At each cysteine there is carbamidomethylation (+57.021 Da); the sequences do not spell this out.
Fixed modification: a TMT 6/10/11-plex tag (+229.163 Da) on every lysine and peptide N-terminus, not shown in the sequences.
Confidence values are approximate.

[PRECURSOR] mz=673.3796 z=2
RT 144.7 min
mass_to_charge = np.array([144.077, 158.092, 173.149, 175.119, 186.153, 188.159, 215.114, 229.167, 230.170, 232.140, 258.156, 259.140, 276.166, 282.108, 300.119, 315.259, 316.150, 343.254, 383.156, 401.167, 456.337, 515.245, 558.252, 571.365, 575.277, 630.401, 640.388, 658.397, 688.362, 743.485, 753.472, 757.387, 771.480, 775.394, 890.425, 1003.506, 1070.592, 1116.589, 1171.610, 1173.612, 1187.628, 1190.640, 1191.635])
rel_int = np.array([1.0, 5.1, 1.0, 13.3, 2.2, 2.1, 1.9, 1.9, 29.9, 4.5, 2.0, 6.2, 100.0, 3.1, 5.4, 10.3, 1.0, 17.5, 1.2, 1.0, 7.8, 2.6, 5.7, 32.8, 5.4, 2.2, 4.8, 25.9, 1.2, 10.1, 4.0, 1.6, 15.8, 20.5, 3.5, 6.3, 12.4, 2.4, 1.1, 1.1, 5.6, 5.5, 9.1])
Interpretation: LLDSLPSDTR 99%
Theoretical neutral mass: 1344.7452 Da
Error: -0.4 ppm
Matched intensity: 89%
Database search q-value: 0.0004
Source protein: Plasma protease C1 inhibitor (SERPING1, P05155)
Organism: Homo sapiens
Residues whose order the peaks leave open: P6-D8
Fragment annotation:
158.092: y1-NH3
175.119: y1
230.170: intact tag
258.156: y2-H2O
259.140: y2-NH3
276.166: y2
282.108: int. PSD-H2O
300.119: int. PSD
315.259: a1
316.150: int. LDS
343.254: b1
401.167: int. PSDT
456.337: b2
558.252: y5-NH3
571.365: b3
575.277: y5
630.401: a4
640.388: b4-H2O
658.397: b4
688.362: y6
743.485: a5
753.472: b5-H2O
757.387: y7-H2O
771.480: b5
775.394: y7
890.425: y8
1003.506: y9
1070.592: b8

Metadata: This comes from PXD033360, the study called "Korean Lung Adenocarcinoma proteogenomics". Source species: Homo sapiens. Conditions of this sample: material: lung tissue; clinical group: never-smoker lung adenocarcinoma without EGFR or ALK alteration; extract: tryptic peptides, high-pH reversed-phase fraction, global proteome; fraction: 20. Proteins were digested with trypsin. Fragmentation: HCD; instrument: Q Exactive.